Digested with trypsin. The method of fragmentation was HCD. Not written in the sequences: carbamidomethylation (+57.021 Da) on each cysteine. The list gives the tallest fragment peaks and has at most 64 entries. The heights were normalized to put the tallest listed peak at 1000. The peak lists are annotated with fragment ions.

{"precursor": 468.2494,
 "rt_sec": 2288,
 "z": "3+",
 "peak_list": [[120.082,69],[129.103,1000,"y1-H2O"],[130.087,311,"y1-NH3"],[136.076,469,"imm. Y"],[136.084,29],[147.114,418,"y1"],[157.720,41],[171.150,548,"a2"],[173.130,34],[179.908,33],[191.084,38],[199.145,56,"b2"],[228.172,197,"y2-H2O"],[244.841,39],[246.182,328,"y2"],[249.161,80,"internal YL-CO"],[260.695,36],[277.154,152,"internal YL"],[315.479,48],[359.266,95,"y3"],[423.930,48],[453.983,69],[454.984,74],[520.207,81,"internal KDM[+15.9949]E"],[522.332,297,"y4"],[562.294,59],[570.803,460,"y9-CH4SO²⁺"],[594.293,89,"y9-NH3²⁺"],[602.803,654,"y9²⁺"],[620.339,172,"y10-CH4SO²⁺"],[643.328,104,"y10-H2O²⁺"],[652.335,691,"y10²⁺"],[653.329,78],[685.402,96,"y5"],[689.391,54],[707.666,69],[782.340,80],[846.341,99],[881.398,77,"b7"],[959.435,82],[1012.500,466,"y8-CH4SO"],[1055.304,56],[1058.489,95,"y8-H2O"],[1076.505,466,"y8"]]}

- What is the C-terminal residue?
  Residue: lysine (K).

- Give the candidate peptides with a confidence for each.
  VVKDM[+15.9949]EYYLVK
Confidence: 0.99